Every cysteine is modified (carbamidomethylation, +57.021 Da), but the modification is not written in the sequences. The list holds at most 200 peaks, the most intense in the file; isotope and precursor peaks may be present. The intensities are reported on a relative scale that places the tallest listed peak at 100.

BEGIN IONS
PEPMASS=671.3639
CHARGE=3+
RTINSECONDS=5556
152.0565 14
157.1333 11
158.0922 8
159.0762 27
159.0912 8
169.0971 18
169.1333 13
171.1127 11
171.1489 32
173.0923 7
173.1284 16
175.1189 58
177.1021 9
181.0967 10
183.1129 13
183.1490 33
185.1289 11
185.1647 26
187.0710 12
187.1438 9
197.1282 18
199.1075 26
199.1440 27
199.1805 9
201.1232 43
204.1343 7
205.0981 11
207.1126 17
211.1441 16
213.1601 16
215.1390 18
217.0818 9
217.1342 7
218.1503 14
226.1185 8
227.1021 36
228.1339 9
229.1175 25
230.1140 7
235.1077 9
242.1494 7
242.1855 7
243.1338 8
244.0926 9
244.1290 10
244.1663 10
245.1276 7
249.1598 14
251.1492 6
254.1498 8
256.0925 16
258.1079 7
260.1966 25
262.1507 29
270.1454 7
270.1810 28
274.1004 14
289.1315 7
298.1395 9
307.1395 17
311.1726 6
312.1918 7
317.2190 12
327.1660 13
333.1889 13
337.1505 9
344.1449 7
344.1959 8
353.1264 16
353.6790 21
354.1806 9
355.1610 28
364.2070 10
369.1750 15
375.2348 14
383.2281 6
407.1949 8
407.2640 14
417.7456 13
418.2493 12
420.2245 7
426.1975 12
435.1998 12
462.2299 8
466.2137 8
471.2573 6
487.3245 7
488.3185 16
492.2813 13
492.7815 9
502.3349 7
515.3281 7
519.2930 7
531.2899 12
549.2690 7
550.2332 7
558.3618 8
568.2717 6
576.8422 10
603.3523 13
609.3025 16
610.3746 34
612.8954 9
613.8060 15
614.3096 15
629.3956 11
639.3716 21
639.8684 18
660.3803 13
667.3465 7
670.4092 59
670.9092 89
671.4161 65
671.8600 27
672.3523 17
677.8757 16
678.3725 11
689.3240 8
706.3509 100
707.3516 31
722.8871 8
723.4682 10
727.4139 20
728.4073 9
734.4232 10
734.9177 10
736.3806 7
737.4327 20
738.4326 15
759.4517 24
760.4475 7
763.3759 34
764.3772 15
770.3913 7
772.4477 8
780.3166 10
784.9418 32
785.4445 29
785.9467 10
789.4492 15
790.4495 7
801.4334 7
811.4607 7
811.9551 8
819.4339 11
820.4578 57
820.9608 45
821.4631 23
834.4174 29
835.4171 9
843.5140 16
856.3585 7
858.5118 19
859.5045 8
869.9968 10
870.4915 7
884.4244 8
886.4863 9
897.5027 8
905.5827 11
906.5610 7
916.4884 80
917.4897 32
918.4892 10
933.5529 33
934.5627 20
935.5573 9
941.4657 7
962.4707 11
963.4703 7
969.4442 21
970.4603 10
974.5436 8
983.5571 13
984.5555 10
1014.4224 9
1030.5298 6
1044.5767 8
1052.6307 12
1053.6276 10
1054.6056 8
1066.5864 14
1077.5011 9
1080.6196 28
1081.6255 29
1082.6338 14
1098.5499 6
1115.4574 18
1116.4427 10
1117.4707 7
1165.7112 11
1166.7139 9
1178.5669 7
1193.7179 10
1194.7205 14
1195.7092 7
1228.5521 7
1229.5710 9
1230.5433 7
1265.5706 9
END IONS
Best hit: GDTVATLSDRVGLPVGEVAR
P(correct): 99%
Formula: C85H146N26O30
Calculated mass: 2011.0698 Da
Mass error: +0.0 ppm
Backbone bonds with an ion: 11 of 19
Source protein: LysM domain/M23/M37 peptidase (SPO2686, Q5LQ10)
Location: 75-94
Precursor neutral mass: 2011.070 Da
Order not shown by the fragments: G1-T3, S8-D9, R10-V11, G12-L13, P14-V15, G16-E17, V18-A19
Assigned peaks: y1-NH3 158.09, y1 175.12, b3-H2O 256.09, b3 274.10, b4-H2O 355.16, y7^2 364.21, b5-H2O 426.20, y5 531.29, y11^2 576.84, y13^2 677.88, y13^2 13C 678.37, y7 727.41, y14^2 734.42, y15^2 784.94, y15^2 13C 785.44, y15^2 13C2 785.95, y16-H2O^2 811.46, y16-NH3^2 811.96, y16^2 820.46, y16^2 13C 820.96, y16^2 13C2 821.46, b17^2 834.42, y17^2 870.00, y17^2 13C 870.49, y9 897.50, b11-NH3 1098.55

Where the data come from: Species in the dataset: Alteromonas macleodii and Ruegeria pomeroyi DSS-3. Sample details: strain: DSS-3; material: cells; medium: glucose + acetate. Enzymatic digestion was performed using trypsin. For these measurements the instrument was Orbitrap Fusion.